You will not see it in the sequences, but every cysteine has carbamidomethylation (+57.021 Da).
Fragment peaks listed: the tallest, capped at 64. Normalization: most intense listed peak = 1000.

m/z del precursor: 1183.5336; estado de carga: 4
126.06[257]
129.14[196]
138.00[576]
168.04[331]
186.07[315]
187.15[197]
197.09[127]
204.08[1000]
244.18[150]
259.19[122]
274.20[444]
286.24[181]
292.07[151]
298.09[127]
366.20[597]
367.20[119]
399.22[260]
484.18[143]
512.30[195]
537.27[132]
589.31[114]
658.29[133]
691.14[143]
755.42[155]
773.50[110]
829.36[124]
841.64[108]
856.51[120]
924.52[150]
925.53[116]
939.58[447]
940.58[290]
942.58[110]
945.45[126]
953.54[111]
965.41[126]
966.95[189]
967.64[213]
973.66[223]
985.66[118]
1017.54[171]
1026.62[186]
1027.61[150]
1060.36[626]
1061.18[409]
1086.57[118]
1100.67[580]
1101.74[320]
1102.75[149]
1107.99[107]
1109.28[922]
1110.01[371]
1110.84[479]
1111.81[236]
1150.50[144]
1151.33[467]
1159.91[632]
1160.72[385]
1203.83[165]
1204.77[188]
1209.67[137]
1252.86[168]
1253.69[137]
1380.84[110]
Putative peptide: unidentified
Observed mass: 4730.105 Da

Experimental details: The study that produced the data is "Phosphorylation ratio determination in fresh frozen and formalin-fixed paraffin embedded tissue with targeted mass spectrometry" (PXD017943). The sample was sourced from Homo sapiens. Experimental condition: material: fresh frozen brain tissue; clinical group: normal brain. Instrument used: Orbitrap Fusion Lumos. Fragment tolerance: 0.5 m/z.